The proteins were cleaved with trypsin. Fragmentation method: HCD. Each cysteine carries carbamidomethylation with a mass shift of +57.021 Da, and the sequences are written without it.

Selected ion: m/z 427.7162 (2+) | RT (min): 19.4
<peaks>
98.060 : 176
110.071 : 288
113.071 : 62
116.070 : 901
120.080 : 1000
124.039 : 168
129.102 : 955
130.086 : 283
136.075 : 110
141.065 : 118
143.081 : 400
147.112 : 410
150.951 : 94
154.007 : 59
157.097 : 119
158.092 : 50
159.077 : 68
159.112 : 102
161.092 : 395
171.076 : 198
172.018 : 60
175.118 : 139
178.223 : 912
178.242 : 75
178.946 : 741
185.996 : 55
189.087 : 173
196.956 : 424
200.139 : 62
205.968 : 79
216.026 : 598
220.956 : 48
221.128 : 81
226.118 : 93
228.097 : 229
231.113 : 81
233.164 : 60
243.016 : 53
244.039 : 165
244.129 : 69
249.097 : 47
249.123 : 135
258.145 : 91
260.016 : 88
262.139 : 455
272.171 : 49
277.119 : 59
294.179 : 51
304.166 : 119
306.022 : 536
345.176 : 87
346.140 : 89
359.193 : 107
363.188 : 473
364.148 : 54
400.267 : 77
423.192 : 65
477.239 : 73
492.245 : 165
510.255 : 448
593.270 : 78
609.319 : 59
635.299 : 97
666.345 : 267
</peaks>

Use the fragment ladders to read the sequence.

Neutral precursor mass: 853.418 Da, from m/z 427.7162 at charge 2+.

From a start of water plus a proton (19.018), the y ions read from the C-terminal end:
y1 147.112: +128.094 = K
y2 262.139: +115.027 = D
y3 363.188: +101.049 = T
y4 510.255: +147.067 = F
y5 609.319: +99.064 = V
y6 666.345: +57.026 = G
Between the last y ion and the whole peptide (MH+): 188.08 = tentatively G + M, or S + T, order unknown

b ladder (N-terminus first), start = proton (1.007):
b2 189.087: +188.080 = tentatively G + M, or S + T, order unknown
b(n) 345.176: +156.089 = tentatively R, or G + V, order unknown
b(n) 492.245: +147.069 = F
MH+ - H2O - last b ion: 344.17 = an unassigned stretch

The steps fix (188.080 Da)GVFTDK, where a mass stands for residues that they leave open.

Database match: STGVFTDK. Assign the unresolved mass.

Gap 188.080 -> ST (188.080)
Peptide mass: 853.418 Da (calculated).

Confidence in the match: 0.99
Explained peaks:
immonium F	120.080
y1-H2O+	129.102
y1-NH3+	130.086
y1+	147.112
a2+	161.092
b2-H2O+	171.076
b2+	189.087
b3-H2O+	228.097
y2-H2O+	244.129
internal TGV	258.145
y2+	262.139
internal GVF	304.166
b4+	345.176
internal FTD-H2O	346.140
y3+	363.188
internal FTD	364.148
b5+	492.245
y4+	510.255
y5+	609.319
y6+	666.345